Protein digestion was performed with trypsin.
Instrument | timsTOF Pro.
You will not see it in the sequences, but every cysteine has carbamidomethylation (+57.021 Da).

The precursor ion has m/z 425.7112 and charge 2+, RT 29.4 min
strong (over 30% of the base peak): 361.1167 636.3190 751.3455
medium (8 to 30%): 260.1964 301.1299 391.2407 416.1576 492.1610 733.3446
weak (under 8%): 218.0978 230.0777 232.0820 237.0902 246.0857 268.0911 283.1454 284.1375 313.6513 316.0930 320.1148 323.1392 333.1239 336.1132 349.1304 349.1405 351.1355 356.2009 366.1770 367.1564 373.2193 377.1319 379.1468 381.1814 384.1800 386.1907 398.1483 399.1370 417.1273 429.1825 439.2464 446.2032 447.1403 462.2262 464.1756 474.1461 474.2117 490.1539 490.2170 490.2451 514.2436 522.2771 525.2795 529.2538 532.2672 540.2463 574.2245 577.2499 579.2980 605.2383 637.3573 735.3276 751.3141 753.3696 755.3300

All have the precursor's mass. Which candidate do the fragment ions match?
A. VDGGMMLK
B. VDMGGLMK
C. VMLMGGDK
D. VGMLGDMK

VDGGMMLK, choice A.

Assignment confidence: very high
Peak labels: 260.1964 is y2, 391.2407 is y3, 522.2771 is y4, 579.2980 is y5, 636.3190 is y6, 751.3455 is y7, 230.0777 is int. DGG, 361.1167 is int. DGGM, 377.1319 is int. GGMM